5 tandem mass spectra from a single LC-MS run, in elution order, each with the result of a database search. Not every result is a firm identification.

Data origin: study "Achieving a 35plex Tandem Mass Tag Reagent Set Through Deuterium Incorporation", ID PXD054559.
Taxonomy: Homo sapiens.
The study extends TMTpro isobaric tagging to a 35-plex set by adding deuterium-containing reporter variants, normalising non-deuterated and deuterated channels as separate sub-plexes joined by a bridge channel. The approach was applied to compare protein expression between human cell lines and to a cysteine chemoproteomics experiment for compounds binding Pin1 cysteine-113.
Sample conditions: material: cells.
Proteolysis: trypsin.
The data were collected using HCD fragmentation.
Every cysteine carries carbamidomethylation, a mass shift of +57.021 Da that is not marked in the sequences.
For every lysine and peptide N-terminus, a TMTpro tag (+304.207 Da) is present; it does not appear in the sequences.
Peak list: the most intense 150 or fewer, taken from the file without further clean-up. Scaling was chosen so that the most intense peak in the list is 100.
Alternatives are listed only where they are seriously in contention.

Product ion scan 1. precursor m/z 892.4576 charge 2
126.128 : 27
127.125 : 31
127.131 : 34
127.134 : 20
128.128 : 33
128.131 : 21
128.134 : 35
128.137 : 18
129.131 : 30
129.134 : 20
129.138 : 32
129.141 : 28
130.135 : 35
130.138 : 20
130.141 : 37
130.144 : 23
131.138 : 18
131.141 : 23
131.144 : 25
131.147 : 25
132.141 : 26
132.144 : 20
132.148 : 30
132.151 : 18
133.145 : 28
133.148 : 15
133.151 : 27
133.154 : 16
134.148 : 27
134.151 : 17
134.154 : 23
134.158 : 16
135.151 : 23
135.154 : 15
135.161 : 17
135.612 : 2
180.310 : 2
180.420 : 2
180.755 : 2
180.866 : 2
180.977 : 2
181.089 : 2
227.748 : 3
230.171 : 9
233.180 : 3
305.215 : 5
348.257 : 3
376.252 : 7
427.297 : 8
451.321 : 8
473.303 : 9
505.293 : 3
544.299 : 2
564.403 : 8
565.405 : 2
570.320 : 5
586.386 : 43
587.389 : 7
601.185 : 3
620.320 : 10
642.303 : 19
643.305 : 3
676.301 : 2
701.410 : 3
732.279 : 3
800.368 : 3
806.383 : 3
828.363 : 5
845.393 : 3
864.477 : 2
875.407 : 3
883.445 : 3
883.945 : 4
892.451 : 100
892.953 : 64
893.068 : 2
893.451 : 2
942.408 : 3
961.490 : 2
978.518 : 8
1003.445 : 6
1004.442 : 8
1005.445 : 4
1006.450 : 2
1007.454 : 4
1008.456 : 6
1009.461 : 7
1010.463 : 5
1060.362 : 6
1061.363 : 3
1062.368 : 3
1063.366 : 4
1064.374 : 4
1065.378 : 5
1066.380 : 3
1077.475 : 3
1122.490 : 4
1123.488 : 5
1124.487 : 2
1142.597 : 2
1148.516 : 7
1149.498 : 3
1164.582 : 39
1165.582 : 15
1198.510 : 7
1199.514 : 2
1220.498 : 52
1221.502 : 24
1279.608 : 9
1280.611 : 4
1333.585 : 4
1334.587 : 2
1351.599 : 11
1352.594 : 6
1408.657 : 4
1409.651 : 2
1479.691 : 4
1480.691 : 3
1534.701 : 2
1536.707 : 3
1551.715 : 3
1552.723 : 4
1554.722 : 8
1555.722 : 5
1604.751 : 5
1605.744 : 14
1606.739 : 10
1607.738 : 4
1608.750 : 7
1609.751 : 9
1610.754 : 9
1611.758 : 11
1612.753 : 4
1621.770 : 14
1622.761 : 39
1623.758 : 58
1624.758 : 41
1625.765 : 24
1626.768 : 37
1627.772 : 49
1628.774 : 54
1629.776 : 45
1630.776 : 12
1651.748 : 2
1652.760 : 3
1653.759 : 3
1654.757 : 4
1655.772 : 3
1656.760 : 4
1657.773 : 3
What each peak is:
* 451.321 = y1
* 564.403 = y2
* 701.410 = y3
* 864.477 = y4
* 978.518 = y5
* 1164.582 = y7
* 1279.608 = y8
* 1408.657 = y9
* 376.252 = b1
* 505.293 = b2
* 620.320 = b3
* 806.383 = b5
* 1220.498 = b8
* 1333.585 = b9
* 961.490 = y5-17
* 348.257 = a1
* 883.445 = parent-18^2
* 883.945 = parent-17^2
* 892.451 = parent^2
* 305.215 = whole tag
* 126.128 = tag reporter
* 127.125 = tag reporter
* 127.131 = tag reporter
* 127.134 = tag reporter
* 128.128 = tag reporter
* 128.131 = tag reporter
* 128.134 = tag reporter
* 128.137 = tag reporter
* 129.131 = tag reporter
* 129.134 = tag reporter
* 129.138 = tag reporter
* 129.141 = tag reporter
* 130.135 = tag reporter
* 130.138 = tag reporter
* 130.141 = tag reporter
* 130.144 = tag reporter
* 131.138 = tag reporter
* 131.141 = tag reporter
* 131.144 = tag reporter
* 131.147 = tag reporter
* 132.141 = tag reporter
* 132.144 = tag reporter
* 132.148 = tag reporter
* 132.151 = tag reporter
* 133.145 = tag reporter
* 133.148 = tag reporter
* 133.151 = tag reporter
* 133.154 = tag reporter
* 134.148 = tag reporter
* 134.151 = tag reporter
* 134.154 = tag reporter
* 134.158 = tag reporter
* 135.151 = tag reporter
* 135.154 = tag reporter
* 135.161 = tag reporter
* 565.405 = y2 M+1
* 892.953 = parent^2 M+1
* 893.451 = parent^2 M+2
* 1165.582 = y7 M+1
* 1221.502 = b8 M+1
* 1280.611 = y8 M+1
* 1334.587 = b9 M+1
* 1409.651 = y9 M+1
Plausible peptides:
#1 AEDGENYDIK and a sodium ion in place of a proton (+21.982 Da), position not fixed by the fragments: 90%

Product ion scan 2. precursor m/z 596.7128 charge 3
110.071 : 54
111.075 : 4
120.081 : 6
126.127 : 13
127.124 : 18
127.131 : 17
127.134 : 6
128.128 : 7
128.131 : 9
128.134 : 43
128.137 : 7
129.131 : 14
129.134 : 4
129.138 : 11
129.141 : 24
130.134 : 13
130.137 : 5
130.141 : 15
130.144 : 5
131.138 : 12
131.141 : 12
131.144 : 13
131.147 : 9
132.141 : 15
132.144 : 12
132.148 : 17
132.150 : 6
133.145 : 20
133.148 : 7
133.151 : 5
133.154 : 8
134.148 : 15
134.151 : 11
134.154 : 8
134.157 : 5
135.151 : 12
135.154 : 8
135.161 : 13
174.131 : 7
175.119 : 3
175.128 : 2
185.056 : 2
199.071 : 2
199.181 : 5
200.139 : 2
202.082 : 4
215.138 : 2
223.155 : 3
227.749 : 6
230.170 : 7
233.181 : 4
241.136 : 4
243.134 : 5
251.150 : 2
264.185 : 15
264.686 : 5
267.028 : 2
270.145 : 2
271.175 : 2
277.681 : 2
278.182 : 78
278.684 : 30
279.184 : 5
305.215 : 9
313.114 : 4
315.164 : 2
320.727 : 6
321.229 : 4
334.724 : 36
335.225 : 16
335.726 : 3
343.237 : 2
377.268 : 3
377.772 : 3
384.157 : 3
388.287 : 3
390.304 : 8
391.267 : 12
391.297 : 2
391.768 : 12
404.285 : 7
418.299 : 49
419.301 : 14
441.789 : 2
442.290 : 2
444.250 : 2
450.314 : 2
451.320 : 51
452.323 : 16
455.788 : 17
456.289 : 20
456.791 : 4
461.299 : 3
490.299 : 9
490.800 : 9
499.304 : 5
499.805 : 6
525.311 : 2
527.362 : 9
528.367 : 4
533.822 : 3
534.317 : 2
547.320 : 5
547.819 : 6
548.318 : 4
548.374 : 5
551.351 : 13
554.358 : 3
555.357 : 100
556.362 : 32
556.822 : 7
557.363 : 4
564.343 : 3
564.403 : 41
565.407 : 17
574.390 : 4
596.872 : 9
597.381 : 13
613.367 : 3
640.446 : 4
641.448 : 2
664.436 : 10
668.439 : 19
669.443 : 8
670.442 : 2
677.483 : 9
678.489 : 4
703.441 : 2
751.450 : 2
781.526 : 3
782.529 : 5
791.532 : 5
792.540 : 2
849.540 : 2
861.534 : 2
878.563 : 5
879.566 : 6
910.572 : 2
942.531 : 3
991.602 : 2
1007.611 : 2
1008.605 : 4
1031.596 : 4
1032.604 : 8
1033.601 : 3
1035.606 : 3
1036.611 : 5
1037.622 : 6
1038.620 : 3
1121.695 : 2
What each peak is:
* 451.320 = y1
* 564.403 = y2
* 677.483 = y3
* 791.532 = y4
* 878.563 = y5
* 1007.611 = y6
* 418.299 = b1
* 555.357 = b2
* 278.182 = b2^2
* 668.439 = b3
* 334.724 = b3^2
* 781.526 = b4
* 391.267 = b4^2
* 910.572 = b5
* 455.788 = b5^2
* 499.304 = b6^2
* 861.534 = y5-17
* 490.299 = b6-18^2
* 547.320 = b7-18^2
* 390.304 = a1
* 527.362 = a2
* 640.446 = a3
* 202.082 = int(SN)
* 215.138 = int(LE-28)
* 223.155 = int(HI-28)
* 243.134 = int(LE)
* 251.150 = int(HI)
* 315.164 = int(SNL)
* 110.071 = imm. H
* 305.215 = whole tag
* 126.127 = tag reporter
* 127.124 = tag reporter
* 127.131 = tag reporter
* 127.134 = tag reporter
* 128.128 = tag reporter
* 128.131 = tag reporter
* 128.134 = tag reporter
* 128.137 = tag reporter
* 129.131 = tag reporter
* 129.134 = tag reporter
* 129.138 = tag reporter
* 129.141 = tag reporter
* 130.134 = tag reporter
* 130.137 = tag reporter
* 130.141 = tag reporter
* 130.144 = tag reporter
* 131.138 = tag reporter
* 131.141 = tag reporter
* 131.144 = tag reporter
* 131.147 = tag reporter
* 132.141 = tag reporter
* 132.144 = tag reporter
* 132.148 = tag reporter
* 132.150 = tag reporter
* 133.145 = tag reporter
* 133.148 = tag reporter
* 133.151 = tag reporter
* 133.154 = tag reporter
* 134.148 = tag reporter
* 134.151 = tag reporter
* 134.154 = tag reporter
* 134.157 = tag reporter
* 135.151 = tag reporter
* 135.154 = tag reporter
* 135.161 = tag reporter
* 111.075 = imm. H M+1
* 278.684 = b2^2 M+1
* 279.184 = b2^2 M+2
* 335.225 = b3^2 M+1
* 335.726 = b3^2 M+2
* 391.768 = b4^2 M+1
* 419.301 = b1 M+1
* 452.323 = y1 M+1
* 490.800 = b6-18^2 M+1
* 499.805 = b6^2 M+1
* 528.367 = a2 M+1
* 547.819 = b7-18^2 M+1
* 548.318 = b7-18^2 M+2
* 556.362 = b2 M+1
* 557.363 = b2 M+2
* 565.407 = y2 M+1
* 641.448 = a3 M+1
* 669.443 = b3 M+1
* 670.442 = b3 M+2
* 678.489 = y3 M+1
* 792.540 = y4 M+1
Plausible peptides:
#1 LHILESNLLK: 99%

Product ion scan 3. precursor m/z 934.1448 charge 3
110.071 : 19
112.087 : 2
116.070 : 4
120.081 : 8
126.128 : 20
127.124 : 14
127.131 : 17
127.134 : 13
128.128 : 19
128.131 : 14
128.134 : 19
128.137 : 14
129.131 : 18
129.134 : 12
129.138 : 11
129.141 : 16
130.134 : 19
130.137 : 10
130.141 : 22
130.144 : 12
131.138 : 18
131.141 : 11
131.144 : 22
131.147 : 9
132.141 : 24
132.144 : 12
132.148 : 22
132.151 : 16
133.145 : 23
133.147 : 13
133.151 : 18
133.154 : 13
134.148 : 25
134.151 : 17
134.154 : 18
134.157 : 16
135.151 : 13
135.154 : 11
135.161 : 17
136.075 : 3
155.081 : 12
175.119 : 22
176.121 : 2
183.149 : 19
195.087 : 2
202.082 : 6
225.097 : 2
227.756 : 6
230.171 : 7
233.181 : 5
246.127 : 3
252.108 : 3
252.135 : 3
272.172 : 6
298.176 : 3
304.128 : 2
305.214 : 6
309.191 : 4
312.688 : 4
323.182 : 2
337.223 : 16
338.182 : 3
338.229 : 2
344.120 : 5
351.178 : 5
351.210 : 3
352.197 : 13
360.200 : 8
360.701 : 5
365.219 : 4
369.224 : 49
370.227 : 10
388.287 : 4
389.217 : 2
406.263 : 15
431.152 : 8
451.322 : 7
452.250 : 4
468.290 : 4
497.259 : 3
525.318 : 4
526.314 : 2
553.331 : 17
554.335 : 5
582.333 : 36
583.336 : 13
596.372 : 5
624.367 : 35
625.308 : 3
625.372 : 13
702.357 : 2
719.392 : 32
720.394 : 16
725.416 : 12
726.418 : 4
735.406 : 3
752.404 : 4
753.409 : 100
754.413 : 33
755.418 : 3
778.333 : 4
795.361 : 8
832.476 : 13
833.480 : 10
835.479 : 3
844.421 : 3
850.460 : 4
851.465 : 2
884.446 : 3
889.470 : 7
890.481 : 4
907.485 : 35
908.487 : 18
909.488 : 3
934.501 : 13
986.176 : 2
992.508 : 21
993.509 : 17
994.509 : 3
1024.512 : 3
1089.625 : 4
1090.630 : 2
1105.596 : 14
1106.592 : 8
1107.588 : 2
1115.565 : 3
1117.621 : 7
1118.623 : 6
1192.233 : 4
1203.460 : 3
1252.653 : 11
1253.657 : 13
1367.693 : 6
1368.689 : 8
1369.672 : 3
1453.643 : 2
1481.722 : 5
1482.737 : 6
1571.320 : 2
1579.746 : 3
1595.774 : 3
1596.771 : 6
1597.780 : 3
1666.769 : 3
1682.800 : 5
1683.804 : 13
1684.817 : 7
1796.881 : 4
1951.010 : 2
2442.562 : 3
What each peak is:
* 175.119 = y1
* 272.172 = y2
* 369.224 = y3
* 468.290 = y4
* 525.318 = y5
* 582.333 = y6
* 719.392 = y7
* 360.200 = y7^2
* 832.476 = y8
* 992.508 = y9
* 1105.596 = y10
* 1252.653 = y11
* 1367.693 = y12
* 1481.722 = y13
* 1596.771 = y14
* 1683.804 = y15
* 1796.881 = y16
* 1024.512 = y19^2
* 406.263 = b1
* 553.331 = b2
* 624.367 = b3
* 753.409 = b4
* 850.460 = b5
* 907.485 = b6
* 1117.621 = b8
* 352.197 = y3-17
* 702.357 = y7-17
* 1579.746 = y14-17
* 1666.769 = y15-17
* 735.406 = b4-18
* 889.470 = b6-18
* 596.372 = a3
* 725.416 = a4
* 1089.625 = a8
* 155.081 = int(PG)
* 195.087 = int(HG)
* 252.108 = int(HGG)
* 252.135 = int(PGP)
* 298.176 = int(PIS)
* 351.178 = int(HGGV)
* 365.219 = int(PGPI)
* 452.250 = int(PGPIS)
* 110.071 = imm. H
* 112.087 = imm. R-17
* 120.081 = imm. F
* 305.214 = whole tag
* 126.128 = tag reporter
* 127.124 = tag reporter
* 127.131 = tag reporter
* 127.134 = tag reporter
* 128.128 = tag reporter
* 128.131 = tag reporter
* 128.134 = tag reporter
* 128.137 = tag reporter
* 129.131 = tag reporter
* 129.134 = tag reporter
* 129.138 = tag reporter
* 129.141 = tag reporter
* 130.134 = tag reporter
* 130.137 = tag reporter
* 130.141 = tag reporter
* 130.144 = tag reporter
* 131.138 = tag reporter
* 131.141 = tag reporter
* 131.144 = tag reporter
* 131.147 = tag reporter
* 132.141 = tag reporter
* 132.144 = tag reporter
* 132.148 = tag reporter
* 132.151 = tag reporter
* 133.145 = tag reporter
* 133.147 = tag reporter
* 133.151 = tag reporter
* 133.154 = tag reporter
* 134.148 = tag reporter
* 134.151 = tag reporter
* 134.154 = tag reporter
* 134.157 = tag reporter
* 135.151 = tag reporter
* 135.154 = tag reporter
* 135.161 = tag reporter
* 176.121 = y1 M+1
* 360.701 = y7^2 M+1
* 370.227 = y3 M+1
* 554.335 = b2 M+1
* 583.336 = y6 M+1
* 625.372 = b3 M+1
* 720.394 = y7 M+1
* 726.418 = a4 M+1
* 754.413 = b4 M+1
* 755.418 = b4 M+2
* 833.480 = y8 M+1
* 851.465 = b5 M+1
* 890.481 = b6-18 M+1
* 908.487 = b6 M+1
* 909.488 = b6 M+2
* 993.509 = y9 M+1
* 994.509 = y9 M+2
* 1090.630 = a8 M+1
* 1106.592 = y10 M+1
* 1107.588 = y10 M+2
* 1118.623 = b8 M+1
* 1253.657 = y11 M+1
* 1368.689 = y12 M+1
* 1482.737 = y13 M+1
* 1597.780 = y14 M+1
* 1684.817 = y15 M+1
Plausible peptides:
#1 TFAEPGPISN[Deamidated]NDFLCIHGGVPPR: 40%
#2 TFAEPGPISNN[Deamidated]DFLCIHGGVPPR: 35%
#3 TFAEPGPISNNDFLCIHGGVPPR at M+1: 25%

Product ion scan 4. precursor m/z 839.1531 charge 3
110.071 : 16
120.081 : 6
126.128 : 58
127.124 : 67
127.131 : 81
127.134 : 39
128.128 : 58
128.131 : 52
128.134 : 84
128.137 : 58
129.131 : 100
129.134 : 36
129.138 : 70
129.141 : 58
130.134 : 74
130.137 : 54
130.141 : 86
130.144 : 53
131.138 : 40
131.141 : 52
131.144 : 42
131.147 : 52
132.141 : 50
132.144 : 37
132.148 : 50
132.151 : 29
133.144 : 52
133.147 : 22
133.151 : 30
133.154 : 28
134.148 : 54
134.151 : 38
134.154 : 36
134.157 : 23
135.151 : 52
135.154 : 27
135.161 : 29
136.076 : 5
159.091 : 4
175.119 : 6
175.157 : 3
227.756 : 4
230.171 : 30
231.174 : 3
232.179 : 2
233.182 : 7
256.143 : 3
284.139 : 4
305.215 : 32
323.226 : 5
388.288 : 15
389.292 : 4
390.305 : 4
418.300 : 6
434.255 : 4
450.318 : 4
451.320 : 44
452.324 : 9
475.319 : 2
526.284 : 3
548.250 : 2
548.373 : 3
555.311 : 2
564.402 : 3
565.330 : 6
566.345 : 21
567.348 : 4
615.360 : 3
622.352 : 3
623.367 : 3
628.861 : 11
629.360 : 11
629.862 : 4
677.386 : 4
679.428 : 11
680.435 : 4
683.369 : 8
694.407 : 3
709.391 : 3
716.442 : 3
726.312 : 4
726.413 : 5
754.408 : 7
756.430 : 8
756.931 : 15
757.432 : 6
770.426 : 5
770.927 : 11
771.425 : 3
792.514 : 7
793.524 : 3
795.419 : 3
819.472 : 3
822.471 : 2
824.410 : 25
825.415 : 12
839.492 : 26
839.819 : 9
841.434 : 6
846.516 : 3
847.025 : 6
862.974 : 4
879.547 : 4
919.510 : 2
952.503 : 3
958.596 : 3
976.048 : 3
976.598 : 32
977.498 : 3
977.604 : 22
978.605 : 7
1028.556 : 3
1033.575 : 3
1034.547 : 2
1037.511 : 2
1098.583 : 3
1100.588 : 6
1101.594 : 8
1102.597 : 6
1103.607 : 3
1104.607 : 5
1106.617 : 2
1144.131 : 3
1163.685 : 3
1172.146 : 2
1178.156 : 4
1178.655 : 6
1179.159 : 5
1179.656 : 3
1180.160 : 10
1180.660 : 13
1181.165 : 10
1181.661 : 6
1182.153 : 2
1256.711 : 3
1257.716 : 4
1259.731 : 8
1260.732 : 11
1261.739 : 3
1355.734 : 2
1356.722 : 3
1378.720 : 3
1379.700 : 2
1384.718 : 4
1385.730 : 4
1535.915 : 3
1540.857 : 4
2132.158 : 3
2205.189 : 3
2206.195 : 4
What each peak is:
* 451.320 = y1
* 566.345 = y2
* 679.428 = y3
* 792.514 = y4
* 879.547 = y5
* 976.598 = y6
* 1259.731 = y8
* 846.516 = y9^2
* 565.330 = b2
* 622.352 = b3
* 824.410 = b5
* 1256.711 = b6
* 628.861 = b6^2
* 677.386 = b7^2
* 770.426 = b8^2
* 958.596 = y6-18
* 526.284 = int(PSLLD)
* 716.442 = int(KPW)
* 136.076 = imm. Y
* 159.091 = imm. W
* 305.215 = whole tag
* 126.128 = tag reporter
* 127.124 = tag reporter
* 127.131 = tag reporter
* 127.134 = tag reporter
* 128.128 = tag reporter
* 128.131 = tag reporter
* 128.134 = tag reporter
* 128.137 = tag reporter
* 129.131 = tag reporter
* 129.134 = tag reporter
* 129.138 = tag reporter
* 129.141 = tag reporter
* 130.134 = tag reporter
* 130.137 = tag reporter
* 130.141 = tag reporter
* 130.144 = tag reporter
* 131.138 = tag reporter
* 131.141 = tag reporter
* 131.144 = tag reporter
* 131.147 = tag reporter
* 132.141 = tag reporter
* 132.144 = tag reporter
* 132.148 = tag reporter
* 132.151 = tag reporter
* 133.144 = tag reporter
* 133.147 = tag reporter
* 133.151 = tag reporter
* 133.154 = tag reporter
* 134.148 = tag reporter
* 134.151 = tag reporter
* 134.154 = tag reporter
* 134.157 = tag reporter
* 135.151 = tag reporter
* 135.154 = tag reporter
* 135.161 = tag reporter
* 452.324 = y1 M+1
* 567.348 = y2 M+1
* 629.360 = b6^2 M+1
* 629.862 = b6^2 M+2
* 680.435 = y3 M+1
* 793.524 = y4 M+1
* 825.415 = b5 M+1
* 847.025 = y9^2 M+1
* 977.604 = y6 M+1
* 978.605 = y6 M+2
* 1257.716 = b6 M+1
* 1260.732 = y8 M+1
* 1261.739 = y8 M+2
Plausible peptides:
#1 PYGSDKPWPSLLDK: 99%

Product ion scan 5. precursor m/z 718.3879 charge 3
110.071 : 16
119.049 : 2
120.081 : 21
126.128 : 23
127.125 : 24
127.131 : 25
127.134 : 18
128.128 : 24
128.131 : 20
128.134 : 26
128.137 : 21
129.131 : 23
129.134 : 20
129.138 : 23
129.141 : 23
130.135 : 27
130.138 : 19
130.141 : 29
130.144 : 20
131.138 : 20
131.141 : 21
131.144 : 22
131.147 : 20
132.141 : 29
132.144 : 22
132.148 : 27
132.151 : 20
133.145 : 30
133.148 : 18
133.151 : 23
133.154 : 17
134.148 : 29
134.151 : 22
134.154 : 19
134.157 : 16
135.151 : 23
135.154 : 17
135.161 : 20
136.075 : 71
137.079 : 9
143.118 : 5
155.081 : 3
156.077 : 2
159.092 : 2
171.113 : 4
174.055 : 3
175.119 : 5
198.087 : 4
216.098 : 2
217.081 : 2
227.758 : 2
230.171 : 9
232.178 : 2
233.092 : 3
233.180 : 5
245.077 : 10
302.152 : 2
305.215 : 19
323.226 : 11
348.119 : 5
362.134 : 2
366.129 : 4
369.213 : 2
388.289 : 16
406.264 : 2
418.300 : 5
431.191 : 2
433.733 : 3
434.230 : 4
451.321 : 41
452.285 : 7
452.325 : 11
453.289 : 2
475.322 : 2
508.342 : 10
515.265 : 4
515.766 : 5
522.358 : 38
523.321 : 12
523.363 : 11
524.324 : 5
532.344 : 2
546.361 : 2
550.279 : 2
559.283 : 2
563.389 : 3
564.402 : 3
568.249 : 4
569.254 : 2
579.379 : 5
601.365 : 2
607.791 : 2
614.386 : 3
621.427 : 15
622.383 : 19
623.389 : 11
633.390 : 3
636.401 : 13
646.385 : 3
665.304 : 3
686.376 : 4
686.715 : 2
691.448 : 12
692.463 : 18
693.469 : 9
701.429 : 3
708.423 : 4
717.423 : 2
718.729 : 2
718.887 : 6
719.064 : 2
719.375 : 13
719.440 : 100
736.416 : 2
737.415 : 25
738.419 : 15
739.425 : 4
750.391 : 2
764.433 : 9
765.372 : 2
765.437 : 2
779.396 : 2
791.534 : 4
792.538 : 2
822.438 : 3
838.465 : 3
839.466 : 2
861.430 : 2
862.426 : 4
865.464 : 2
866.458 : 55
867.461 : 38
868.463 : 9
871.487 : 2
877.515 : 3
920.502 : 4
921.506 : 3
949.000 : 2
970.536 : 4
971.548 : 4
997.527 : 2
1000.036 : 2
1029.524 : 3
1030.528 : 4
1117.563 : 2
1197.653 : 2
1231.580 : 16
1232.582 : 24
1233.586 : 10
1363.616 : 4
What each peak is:
* 451.321 = y1
* 522.358 = y2
* 621.427 = y3
* 692.463 = y4
* 791.534 = y5
* 452.285 = b1
* 523.321 = b2
* 622.383 = b3
* 737.415 = b4
* 866.458 = b5
* 1029.524 = b6
* 1231.580 = b8
* 838.465 = a5
* 143.118 = int(AV-28)
* 171.113 = int(AV)
* 217.081 = int(DE-28)
* 245.077 = int(DE)
* 302.152 = int(MVA)
* 348.119 = int(YSD-18)
* 366.129 = int(YSD)
* 120.081 = imm. F
* 136.075 = imm. Y
* 305.215 = whole tag
* 126.128 = tag reporter
* 127.125 = tag reporter
* 127.131 = tag reporter
* 127.134 = tag reporter
* 128.128 = tag reporter
* 128.131 = tag reporter
* 128.134 = tag reporter
* 128.137 = tag reporter
* 129.131 = tag reporter
* 129.134 = tag reporter
* 129.138 = tag reporter
* 129.141 = tag reporter
* 130.135 = tag reporter
* 130.138 = tag reporter
* 130.141 = tag reporter
* 130.144 = tag reporter
* 131.138 = tag reporter
* 131.141 = tag reporter
* 131.144 = tag reporter
* 131.147 = tag reporter
* 132.141 = tag reporter
* 132.144 = tag reporter
* 132.148 = tag reporter
* 132.151 = tag reporter
* 133.145 = tag reporter
* 133.148 = tag reporter
* 133.151 = tag reporter
* 133.154 = tag reporter
* 134.148 = tag reporter
* 134.151 = tag reporter
* 134.154 = tag reporter
* 134.157 = tag reporter
* 135.151 = tag reporter
* 135.154 = tag reporter
* 135.161 = tag reporter
* 137.079 = imm. Y M+1
* 452.325 = y1 M+1
* 453.289 = b1 M+1
* 523.363 = y2 M+1
* 524.324 = b2 M+1
* 623.389 = b3 M+1
* 693.469 = y4 M+1
* 738.419 = b4 M+1
* 739.425 = b4 M+2
* 792.538 = y5 M+1
* 839.466 = a5 M+1
* 867.461 = b5 M+1
* 868.463 = b5 M+2
* 1030.528 = b6 M+1
* 1232.582 = b8 M+1
* 1233.586 = b8 M+2
Plausible peptides:
#1 FAVDEYSDMVAVAK: 99%